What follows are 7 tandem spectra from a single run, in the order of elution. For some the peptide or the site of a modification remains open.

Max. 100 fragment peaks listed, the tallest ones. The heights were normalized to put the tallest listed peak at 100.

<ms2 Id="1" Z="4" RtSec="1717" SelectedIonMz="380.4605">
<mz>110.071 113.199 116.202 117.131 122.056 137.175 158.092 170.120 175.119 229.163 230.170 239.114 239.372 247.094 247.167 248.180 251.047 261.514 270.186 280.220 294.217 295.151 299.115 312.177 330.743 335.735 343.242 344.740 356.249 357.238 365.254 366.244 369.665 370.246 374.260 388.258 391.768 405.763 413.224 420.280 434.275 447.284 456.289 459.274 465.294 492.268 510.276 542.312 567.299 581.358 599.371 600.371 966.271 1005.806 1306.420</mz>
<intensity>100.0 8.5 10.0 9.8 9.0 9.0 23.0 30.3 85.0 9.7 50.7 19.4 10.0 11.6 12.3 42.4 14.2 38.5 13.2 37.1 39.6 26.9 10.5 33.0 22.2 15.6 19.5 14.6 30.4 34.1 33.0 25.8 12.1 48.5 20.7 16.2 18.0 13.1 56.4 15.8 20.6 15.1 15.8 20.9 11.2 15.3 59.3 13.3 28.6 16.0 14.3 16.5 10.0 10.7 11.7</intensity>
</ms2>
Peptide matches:
- [TMT6plex]-K[TMT6plex]TS[Phospho]PGPTHR (confidence 80%)
- [TMT6plex]-K[TMT6plex]T[Phospho]SPGPTHR (confidence 20%)
Species: Homo sapiens
Precursor neutral mass: 1517.813 Da
Fragment matches (first sequence): {"175.119": "y1+", "312.177": "y2+", "413.224": "y3+", "510.276": "y4+", "567.299": "y5+", "294.217": "b1++", "344.740": "b2++", "158.092": "y1-NH3+", "295.151": "y2-NH3+", "492.268": "y4-H2O+", "335.735": "b2-H2O++", "456.289": "b5-H3PO4++", "110.071": "imm H", "230.170": "cleaved tag"}

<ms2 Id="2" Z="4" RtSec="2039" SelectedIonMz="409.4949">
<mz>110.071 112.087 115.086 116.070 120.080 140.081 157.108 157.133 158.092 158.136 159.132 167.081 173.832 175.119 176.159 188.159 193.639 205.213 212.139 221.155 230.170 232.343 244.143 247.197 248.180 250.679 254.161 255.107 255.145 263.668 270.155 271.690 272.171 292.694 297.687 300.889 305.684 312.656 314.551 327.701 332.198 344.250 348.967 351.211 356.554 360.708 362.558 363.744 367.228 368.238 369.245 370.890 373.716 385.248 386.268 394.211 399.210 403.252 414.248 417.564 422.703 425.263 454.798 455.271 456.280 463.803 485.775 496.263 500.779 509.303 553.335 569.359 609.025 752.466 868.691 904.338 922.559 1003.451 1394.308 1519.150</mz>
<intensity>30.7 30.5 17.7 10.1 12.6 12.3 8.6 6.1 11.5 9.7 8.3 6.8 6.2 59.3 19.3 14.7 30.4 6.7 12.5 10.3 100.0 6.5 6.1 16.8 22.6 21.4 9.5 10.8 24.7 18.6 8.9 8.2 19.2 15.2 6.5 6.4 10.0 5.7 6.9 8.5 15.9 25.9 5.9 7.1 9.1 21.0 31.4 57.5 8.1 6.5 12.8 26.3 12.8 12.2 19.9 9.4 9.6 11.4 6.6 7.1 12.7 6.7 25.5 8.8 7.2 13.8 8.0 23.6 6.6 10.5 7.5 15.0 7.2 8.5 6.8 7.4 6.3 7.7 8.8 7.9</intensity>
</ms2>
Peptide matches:
- [TMT6plex]-RRSLS[Phospho]PK[TMT6plex]PR (confidence 80%)
- [TMT6plex]-RRS[Phospho]LSPK[TMT6plex]PR (confidence 15%)
Species: Homo sapiens
Precursor neutral mass: 1633.950 Da
Fragment matches (first sequence): {"175.119": "y1+", "272.171": "y2+", "363.744": "y4++", "386.268": "b1+", "193.639": "b1++", "271.690": "b2++", "455.271": "b7+++", "157.108": "y1-H2O+", "158.092": "y1-NH3+", "254.161": "y2-H2O+", "255.145": "y2-NH3+", "454.798": "y6-H3PO4++", "112.087": "imm R-NH3", "230.170": "cleaved tag"}

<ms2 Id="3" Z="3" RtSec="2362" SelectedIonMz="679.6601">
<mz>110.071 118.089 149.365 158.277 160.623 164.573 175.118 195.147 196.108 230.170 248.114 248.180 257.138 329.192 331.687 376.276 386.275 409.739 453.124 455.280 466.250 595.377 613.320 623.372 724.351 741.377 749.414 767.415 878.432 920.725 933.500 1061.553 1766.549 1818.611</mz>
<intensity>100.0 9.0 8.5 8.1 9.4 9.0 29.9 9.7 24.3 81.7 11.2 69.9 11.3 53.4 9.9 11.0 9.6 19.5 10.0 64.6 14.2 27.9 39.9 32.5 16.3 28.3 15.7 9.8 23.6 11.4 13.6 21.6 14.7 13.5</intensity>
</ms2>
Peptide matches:
- [TMT6plex]-GPAPAGSPS[Phospho]QHQFHPGR (confidence 75%)
- [TMT6plex]-GPAPAGS[Phospho]PSQHQFHPGR (confidence 25%)
Species: Homo sapiens
Precursor neutral mass: 2035.958 Da
Fragment matches (first sequence): {"175.118": "y1+", "329.192": "y3+", "466.250": "y4+", "613.320": "y5+", "741.377": "y6+", "878.432": "y7+", "455.280": "b3+", "623.372": "b5+", "767.415": "b7+", "724.351": "y6-NH3+", "749.414": "b7-H2O+", "933.500": "b9-H3PO4+", "1061.553": "b10-H3PO4+", "595.377": "a5+", "110.071": "imm H", "230.170": "cleaved tag"}

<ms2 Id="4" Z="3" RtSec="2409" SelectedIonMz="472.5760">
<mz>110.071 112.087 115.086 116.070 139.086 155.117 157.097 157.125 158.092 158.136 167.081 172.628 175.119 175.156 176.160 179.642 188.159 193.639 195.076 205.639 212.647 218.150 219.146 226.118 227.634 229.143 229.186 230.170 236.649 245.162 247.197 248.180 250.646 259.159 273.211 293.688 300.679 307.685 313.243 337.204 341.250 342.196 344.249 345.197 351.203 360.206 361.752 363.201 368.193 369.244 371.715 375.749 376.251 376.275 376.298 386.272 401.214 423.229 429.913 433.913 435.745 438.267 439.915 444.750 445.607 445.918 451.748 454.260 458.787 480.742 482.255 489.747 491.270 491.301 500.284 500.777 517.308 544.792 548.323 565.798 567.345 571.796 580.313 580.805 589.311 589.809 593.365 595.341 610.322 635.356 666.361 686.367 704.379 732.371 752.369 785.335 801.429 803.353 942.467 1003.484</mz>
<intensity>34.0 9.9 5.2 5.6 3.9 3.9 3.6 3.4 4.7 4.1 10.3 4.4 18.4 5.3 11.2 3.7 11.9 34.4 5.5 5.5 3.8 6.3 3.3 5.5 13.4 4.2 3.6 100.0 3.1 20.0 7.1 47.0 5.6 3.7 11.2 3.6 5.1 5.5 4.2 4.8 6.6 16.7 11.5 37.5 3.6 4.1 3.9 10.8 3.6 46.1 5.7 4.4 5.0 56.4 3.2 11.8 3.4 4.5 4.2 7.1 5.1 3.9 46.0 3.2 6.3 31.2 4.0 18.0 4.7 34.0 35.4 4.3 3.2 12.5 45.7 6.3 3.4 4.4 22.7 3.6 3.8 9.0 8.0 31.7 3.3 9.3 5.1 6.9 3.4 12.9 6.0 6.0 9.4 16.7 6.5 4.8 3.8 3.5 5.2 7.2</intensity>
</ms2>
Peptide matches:
- [TMT6plex]-RMPS[Phospho]SGDK[TMT6plex] (confidence 99%)
Species: Homo sapiens
Precursor neutral mass: 1414.706 Da
Residues whose order the peaks leave open: none
Fragment matches: {"376.275": "y1+", "491.301": "y2+", "548.323": "y3+", "635.356": "y4+", "386.272": "b1+", "193.639": "b1++", "517.308": "b2+", "259.159": "b2++", "307.685": "b3++", "704.379": "y5-H3PO4+", "801.429": "y6-H3PO4+", "401.214": "y6-H3PO4++", "500.284": "b2-NH3+", "250.646": "b2-NH3++", "342.196": "b4-H3PO4++", "942.467": "b7-H3PO4+", "439.915": "precursor-H3PO4+++", "112.087": "imm R-NH3", "230.170": "cleaved tag"}

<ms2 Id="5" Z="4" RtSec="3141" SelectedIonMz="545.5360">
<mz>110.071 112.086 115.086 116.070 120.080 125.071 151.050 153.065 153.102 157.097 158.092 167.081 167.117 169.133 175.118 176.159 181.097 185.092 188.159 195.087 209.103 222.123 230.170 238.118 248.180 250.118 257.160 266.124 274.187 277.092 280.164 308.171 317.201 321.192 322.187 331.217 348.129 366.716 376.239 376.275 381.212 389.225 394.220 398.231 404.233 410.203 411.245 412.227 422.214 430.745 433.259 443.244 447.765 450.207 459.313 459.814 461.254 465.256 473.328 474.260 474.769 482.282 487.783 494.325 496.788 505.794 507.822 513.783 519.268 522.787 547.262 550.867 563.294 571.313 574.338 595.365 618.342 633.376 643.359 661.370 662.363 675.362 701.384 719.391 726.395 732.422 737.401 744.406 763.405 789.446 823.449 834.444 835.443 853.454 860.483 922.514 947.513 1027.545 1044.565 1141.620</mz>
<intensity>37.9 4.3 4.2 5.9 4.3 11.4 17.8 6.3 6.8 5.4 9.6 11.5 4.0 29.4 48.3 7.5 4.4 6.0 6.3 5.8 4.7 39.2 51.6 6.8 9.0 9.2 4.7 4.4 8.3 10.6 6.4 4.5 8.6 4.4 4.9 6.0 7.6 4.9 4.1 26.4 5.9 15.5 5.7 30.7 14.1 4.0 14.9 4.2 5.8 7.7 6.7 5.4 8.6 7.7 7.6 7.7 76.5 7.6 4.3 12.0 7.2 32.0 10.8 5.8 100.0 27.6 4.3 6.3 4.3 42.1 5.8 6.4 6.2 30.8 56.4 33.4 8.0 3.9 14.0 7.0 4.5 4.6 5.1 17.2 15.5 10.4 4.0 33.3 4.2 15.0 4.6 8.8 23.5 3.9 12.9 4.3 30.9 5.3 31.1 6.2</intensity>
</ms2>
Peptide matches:
- [TMT6plex]-SSGLST[Phospho]PVPPSAGHLAHVR (confidence 95%)
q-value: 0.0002
Species: Homo sapiens
Precursor neutral mass: 2178.115 Da
Residues whose order the peaks leave open: T6-V8
Fragment matches: {"175.118": "y1+", "274.187": "y2+", "411.245": "y3+", "482.282": "y4+", "595.365": "y5+", "732.422": "y6+", "366.716": "y6++", "789.446": "y7+", "860.483": "y8+", "430.745": "y8++", "947.513": "y9+", "474.260": "y9++", "1044.565": "y10+", "522.787": "y10++", "1141.620": "y11+", "571.313": "y11++", "381.212": "y11+++", "317.201": "b1+", "404.233": "b2+", "461.254": "b3+", "574.338": "b4+", "661.370": "b5+", "158.092": "y1-NH3+", "257.160": "y2-NH3+", "394.220": "y3-NH3+", "465.256": "y4-NH3+", "1027.545": "y10-NH3+", "513.783": "y10-H2O++", "443.244": "b3-H2O+", "643.359": "b5-H2O+", "744.406": "b6-H3PO4+", "376.239": "a2+", "433.259": "a3+", "633.376": "a5+", "157.097": "int(PS-CO)", "167.081": "int(PS-H2O)", "185.092": "int(PS)", "195.087": "int(GH)", "209.103": "int(AH)", "266.124": "int(AGH)", "308.171": "int(GHL)", "322.187": "int(HLA)", "410.203": "int(PPSAG)", "450.207": "int(PSAGH)", "547.262": "int(PPSAGH)", "563.294": "int(PSAGHL)", "110.071": "imm H", "112.086": "imm R-NH3", "230.170": "cleaved tag"}

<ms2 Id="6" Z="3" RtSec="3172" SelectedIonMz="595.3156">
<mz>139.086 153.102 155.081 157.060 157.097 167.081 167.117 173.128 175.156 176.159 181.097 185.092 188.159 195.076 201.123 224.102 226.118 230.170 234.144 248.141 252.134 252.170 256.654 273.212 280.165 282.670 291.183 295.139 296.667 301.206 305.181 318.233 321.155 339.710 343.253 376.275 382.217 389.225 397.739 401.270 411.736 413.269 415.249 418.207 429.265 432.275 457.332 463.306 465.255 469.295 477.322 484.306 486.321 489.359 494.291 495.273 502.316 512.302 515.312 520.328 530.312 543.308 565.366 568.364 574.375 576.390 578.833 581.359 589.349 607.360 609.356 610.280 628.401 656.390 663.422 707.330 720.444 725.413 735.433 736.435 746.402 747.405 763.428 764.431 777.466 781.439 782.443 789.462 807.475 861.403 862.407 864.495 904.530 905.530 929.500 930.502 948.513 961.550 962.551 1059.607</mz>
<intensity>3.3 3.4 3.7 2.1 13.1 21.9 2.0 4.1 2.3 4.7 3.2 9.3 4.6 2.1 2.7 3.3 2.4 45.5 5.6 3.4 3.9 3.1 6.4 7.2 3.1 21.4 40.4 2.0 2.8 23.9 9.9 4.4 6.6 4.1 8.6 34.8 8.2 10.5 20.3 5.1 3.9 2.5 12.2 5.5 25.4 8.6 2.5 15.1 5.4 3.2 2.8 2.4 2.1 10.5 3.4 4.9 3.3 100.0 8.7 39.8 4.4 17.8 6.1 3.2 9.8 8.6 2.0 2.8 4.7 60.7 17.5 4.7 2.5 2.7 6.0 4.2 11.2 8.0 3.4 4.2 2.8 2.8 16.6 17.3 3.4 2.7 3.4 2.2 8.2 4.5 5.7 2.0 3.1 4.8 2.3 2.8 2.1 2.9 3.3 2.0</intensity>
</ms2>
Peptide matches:
- [TMT6plex]-ANQIS[Phospho]PSNSSLK[TMT6plex] (confidence 99%)
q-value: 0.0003
Species: Homo sapiens
Precursor neutral mass: 1782.925 Da
Residues whose order the peaks leave open: none
Fragment matches: {"376.275": "y1+", "489.359": "y2+", "576.390": "y3+", "663.422": "y4+", "777.466": "y5+", "864.495": "y6+", "961.550": "y7+", "301.206": "b1+", "415.249": "b2+", "543.308": "b3+", "656.390": "b4+", "725.413": "b5-H3PO4+", "273.212": "a1+", "515.312": "a3+", "230.170": "cleaved tag", "962.551": "y7+ iso1"}

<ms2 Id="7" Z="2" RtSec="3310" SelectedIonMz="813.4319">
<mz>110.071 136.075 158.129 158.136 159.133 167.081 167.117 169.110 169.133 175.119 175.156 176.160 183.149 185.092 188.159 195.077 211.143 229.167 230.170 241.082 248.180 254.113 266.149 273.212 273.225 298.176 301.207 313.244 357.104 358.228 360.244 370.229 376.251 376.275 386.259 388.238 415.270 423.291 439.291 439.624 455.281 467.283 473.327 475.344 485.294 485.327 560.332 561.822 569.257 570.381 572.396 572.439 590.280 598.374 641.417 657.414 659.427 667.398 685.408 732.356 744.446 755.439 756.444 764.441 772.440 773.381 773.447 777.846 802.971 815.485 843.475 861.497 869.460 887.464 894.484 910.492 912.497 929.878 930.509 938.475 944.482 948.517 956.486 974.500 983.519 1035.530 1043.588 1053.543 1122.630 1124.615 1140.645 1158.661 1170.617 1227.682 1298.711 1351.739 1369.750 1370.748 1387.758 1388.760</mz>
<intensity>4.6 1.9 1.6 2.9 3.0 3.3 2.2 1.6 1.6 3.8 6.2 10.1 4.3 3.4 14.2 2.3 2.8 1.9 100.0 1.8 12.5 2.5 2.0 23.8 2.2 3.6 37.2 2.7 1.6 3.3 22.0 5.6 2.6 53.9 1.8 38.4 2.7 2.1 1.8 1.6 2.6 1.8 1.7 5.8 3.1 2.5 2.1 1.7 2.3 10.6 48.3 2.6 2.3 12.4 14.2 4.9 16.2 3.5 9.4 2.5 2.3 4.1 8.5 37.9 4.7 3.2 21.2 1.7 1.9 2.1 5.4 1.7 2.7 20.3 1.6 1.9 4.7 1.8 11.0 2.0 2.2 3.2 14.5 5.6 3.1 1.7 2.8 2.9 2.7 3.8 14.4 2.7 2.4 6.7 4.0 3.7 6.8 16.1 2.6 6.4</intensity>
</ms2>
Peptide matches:
- [TMT6plex]-ASPLSSDS[Phospho]PVK[TMT6plex] (confidence 99%)
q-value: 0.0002
Species: Homo sapiens
Precursor neutral mass: 1624.849 Da
Residues whose order the peaks leave open: none
Fragment matches: {"376.275": "y1+", "475.344": "y2+", "572.396": "y3+", "301.207": "b1+", "388.238": "b2+", "485.294": "b3+", "598.374": "b4+", "685.408": "b5+", "772.440": "b6+", "887.464": "b7+", "641.417": "y4-H3PO4+", "756.444": "y5-H3PO4+", "843.475": "y6-H3PO4+", "930.509": "y7-H3PO4+", "1043.588": "y8-H3PO4+", "1140.645": "y9-H3PO4+", "1227.682": "y10-H3PO4+", "370.229": "b2-H2O+", "467.283": "b3-H2O+", "667.398": "b5-H2O+", "869.460": "b7-H2O+", "956.486": "b8-H3PO4+", "1053.543": "b9-H3PO4+", "273.212": "a1+", "360.244": "a2+", "570.381": "a4+", "657.414": "a5+", "744.446": "a6+", "764.441": "precursor-H3PO4++", "167.081": "int(SP-H2O)", "183.149": "int(PL-CO)", "185.092": "int(SP)", "211.143": "int(PL)", "298.176": "int(SPL)", "230.170": "cleaved tag"}

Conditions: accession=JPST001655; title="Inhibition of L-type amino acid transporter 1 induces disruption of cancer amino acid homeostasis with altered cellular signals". The sample was sourced from Homo sapiens. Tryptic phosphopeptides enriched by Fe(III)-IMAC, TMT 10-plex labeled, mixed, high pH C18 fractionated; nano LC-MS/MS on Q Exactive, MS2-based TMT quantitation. The sample: material: biliary tract cancer cells; strain: KKU-100; time: 30 min; extract: Fe(III)-IMAC phosphopeptide enrichment. The sample was digested using trypsin. The instrument used was Q Exactive.